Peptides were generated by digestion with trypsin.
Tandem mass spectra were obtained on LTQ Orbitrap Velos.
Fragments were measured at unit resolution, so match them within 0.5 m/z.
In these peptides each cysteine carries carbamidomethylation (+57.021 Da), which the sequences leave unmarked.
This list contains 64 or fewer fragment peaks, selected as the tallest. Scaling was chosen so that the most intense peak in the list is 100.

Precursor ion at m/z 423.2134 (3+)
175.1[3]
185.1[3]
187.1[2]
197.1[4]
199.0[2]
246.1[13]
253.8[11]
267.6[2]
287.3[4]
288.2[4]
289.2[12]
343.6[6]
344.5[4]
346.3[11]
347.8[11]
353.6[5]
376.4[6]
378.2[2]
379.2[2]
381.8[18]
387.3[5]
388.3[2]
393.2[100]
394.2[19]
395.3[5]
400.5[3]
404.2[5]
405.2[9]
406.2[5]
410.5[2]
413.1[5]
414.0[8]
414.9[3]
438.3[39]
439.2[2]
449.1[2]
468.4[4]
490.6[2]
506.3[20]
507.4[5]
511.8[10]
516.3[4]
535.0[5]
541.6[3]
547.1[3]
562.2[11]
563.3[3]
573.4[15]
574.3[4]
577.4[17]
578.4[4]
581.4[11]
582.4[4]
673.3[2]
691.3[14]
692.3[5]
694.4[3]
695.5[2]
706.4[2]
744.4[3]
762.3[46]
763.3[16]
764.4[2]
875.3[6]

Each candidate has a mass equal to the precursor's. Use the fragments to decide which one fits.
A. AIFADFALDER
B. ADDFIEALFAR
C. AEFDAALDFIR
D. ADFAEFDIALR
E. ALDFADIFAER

Answer: B
Matched fragment ions of the b and y series: 3 for A, 18 for B, 3 for C, 5 for D and 2 for E.

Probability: 0.99
Assignments: y1 = 175.1, b2 = 187.1, y3 2+ = 197.1, y2 = 246.1, y4 2+ = 253.8, y5 2+ = 289.2, b6 2+ = 346.3, b7 2+ = 381.8, y3 = 393.2, y3 M+1 = 394.2, b8 2+ = 438.3, b4 = 449.1, y4 = 506.3, y4 M+1 = 507.4, b9 2+ = 511.8, b5 = 562.2, b5 M+1 = 563.3, y5 = 577.4, y5 M+1 = 578.4, b6 = 691.3, b6 M+1 = 692.3, y6 = 706.4, b7 = 762.3, b7 M+1 = 763.3, b8 = 875.3